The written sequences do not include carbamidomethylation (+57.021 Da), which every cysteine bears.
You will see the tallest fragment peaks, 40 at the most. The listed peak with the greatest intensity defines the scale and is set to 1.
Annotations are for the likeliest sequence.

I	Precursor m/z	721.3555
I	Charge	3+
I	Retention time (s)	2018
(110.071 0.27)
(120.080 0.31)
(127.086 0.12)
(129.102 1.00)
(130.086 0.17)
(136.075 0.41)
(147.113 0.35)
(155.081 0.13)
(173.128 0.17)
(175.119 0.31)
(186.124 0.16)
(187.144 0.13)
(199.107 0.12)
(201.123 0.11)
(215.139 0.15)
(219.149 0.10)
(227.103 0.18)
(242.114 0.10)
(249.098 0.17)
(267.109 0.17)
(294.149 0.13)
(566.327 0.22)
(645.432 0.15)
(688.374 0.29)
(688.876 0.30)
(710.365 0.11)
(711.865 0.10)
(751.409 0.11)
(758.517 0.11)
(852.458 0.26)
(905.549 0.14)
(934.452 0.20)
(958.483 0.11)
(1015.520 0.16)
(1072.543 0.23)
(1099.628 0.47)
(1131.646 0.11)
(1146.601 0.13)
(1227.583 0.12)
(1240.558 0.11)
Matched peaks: [(147.113, "y1 +K"), (645.432, "y6"), (758.517, "y7 +I"), (905.549, "y8 +M[Oxidation]"), (1131.646, "y10 +PE"), (566.327, "y10++"), (155.081, "b2 +GP"), (242.114, "b3 +S"), (129.102, "y1-H2O"), (130.086, "y1-NH3"), (127.086, "a2")]
Matches:
* GPSAECDVTNPEM[Oxidation]ITAVVKK (0.90)
PTMs: oxidation on M13
Elemental formula: C90H152N24O33S2
Calculated mass: 2161.0395 Da
Matched intensity: 32%
Bond coverage: 7 of 19
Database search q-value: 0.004
Neutral mass: 2161.045 Da
Termini: one end was not made by the enzyme

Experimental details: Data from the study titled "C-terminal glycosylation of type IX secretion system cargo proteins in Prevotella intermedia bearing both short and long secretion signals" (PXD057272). Sample species: Prevotella intermedia ATCC 25611 = DSM 20706. Sample details: strain: ATCC 25611; medium: brain-heart infusion and tryptic soy broth with hemin, vitamin K and cysteine; time: 24 h growth. Digest: trypsin. Acquired on Orbitrap Fusion Lumos.